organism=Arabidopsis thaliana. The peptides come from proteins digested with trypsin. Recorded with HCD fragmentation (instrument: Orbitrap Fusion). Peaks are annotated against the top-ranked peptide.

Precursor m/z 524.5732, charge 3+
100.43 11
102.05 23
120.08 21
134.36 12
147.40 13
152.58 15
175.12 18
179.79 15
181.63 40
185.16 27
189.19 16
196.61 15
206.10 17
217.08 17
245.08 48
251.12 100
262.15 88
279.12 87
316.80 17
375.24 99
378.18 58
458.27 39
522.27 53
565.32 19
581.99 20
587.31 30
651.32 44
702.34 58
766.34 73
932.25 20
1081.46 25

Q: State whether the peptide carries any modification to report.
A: Yes, this peptide has oxidation on M10.

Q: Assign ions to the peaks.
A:
y1: 175.12
y2: 262.15
y3: 375.24
y4: 522.27
y5: 651.32
y6: 766.34
y9: 1081.46
b2: 279.12
b3: 378.18
y5-64: 587.31
y6-64: 702.34
a2: 251.12
internal-DE-28: 217.08
internal-DE: 245.08
imm. E: 102.05
imm. F: 120.08

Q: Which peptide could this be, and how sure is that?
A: {"MFVLDEADEM(ox)LSR": "99%"}